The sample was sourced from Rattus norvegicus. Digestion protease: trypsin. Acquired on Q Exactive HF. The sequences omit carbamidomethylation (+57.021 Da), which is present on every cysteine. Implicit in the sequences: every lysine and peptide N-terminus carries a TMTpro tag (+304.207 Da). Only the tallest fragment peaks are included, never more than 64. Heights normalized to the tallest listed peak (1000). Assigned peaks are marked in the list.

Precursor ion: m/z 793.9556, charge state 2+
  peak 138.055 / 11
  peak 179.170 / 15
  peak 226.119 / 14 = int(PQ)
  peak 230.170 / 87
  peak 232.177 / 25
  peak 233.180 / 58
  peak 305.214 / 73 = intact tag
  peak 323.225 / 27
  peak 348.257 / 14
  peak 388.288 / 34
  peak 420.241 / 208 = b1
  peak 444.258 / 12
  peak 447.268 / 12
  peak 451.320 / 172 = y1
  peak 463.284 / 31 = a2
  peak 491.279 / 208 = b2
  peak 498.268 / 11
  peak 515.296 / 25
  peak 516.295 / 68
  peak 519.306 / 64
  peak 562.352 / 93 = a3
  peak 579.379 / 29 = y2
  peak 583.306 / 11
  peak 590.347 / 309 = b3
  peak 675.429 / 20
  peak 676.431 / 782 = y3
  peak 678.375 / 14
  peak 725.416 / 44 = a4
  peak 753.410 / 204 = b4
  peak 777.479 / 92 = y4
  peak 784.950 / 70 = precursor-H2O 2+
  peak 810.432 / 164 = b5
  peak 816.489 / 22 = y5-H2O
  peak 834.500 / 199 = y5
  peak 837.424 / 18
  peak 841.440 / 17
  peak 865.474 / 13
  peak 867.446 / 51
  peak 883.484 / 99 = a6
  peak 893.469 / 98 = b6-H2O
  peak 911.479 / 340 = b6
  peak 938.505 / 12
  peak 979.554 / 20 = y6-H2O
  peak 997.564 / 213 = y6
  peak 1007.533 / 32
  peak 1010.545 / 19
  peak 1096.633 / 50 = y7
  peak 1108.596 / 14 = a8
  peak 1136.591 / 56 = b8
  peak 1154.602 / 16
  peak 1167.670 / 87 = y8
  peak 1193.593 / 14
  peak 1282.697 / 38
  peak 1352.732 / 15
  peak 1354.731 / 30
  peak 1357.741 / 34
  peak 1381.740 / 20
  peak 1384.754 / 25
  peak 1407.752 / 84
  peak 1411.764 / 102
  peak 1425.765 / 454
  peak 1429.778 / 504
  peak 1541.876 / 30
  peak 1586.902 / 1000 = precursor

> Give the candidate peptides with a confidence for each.
DAVYGTPQK [confident, 99%]

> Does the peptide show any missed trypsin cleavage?
Missed sites: 0.

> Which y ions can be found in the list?
y1, y2, y3, y4, y5, y6, y7 and y8.